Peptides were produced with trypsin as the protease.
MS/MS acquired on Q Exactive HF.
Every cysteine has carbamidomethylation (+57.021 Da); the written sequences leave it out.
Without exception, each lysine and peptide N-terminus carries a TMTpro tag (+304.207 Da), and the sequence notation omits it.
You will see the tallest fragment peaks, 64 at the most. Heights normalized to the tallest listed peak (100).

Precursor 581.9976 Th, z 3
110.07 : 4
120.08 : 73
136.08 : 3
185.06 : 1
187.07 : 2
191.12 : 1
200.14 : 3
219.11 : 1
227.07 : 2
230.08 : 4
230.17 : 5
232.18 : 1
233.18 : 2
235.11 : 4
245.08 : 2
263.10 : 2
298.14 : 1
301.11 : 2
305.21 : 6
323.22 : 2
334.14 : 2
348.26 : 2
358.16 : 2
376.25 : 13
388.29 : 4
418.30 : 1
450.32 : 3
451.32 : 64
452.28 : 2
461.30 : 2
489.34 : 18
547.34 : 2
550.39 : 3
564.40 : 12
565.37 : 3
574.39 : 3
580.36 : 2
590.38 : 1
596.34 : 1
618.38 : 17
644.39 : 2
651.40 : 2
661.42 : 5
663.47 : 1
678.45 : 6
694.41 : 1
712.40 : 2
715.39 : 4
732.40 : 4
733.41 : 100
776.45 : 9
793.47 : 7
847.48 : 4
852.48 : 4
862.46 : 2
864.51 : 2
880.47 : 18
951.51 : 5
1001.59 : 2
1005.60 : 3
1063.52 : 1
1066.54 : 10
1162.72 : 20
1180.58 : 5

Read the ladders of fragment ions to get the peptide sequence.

The precursor is at m/z 581.9976, its charge is 3+, and its neutral mass is 1742.971 Da.

Take water plus a proton (19.018) as the start and read the y series from the C-terminus:
y1 451.32: +432.30 = K(+304.21)
y2 564.40: +113.08 = L/I
y3 678.45: +114.05 = N
y4 793.47: +115.02 = D
y5 864.51: +71.04 = A
What remains between the final y ion and the whole peptide (MH+)? 879.47 = unidentified residues

b series, read from the N-terminus, beginning at a proton (1.007):
b1 376.25: +375.24 = A with the terminal +304.21
b2 489.34: +113.09 = L/I
b3 618.38: +129.04 = E
b4 733.41: +115.03 = D
b5 880.47: +147.06 = F
b6 951.51: +71.04 = A
b7 1066.54: +115.03 = D
b8 1180.58: +114.04 = N
The gap from the last b ion to the whole peptide (MH+, less water) is 545.39, which corresponds to perhaps K(+304.21) + L/I (order unknown)

The matched sequence, ALEDFADNIK, has a theoretical mass of 1742.970 Da. The mass differences alone cannot distinguish L from I.

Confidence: very high
Identified fragments:
mz,ion
451.32,y1
564.40,y2
678.45,y3
793.47,y4
864.51,y5
376.25,b1
489.34,b2
618.38,b3
733.41,b4
880.47,b5
951.51,b6
1066.54,b7
1180.58,b8
661.42,y3-NH3
776.45,y4-NH3
847.48,y5-NH3
715.39,b4-H2O
862.46,b5-H2O
348.26,a1
590.38,a3
852.48,a5
187.07,AD internal
191.12,FA-CO internal
219.11,FA internal
227.07,ED-H2O internal
230.08,DN internal
235.11,DF-CO internal
245.08,ED internal
263.10,DF internal
301.11,ADN internal
334.14,DFA internal
358.16,LED internal
120.08,immonium F
305.21,tag ion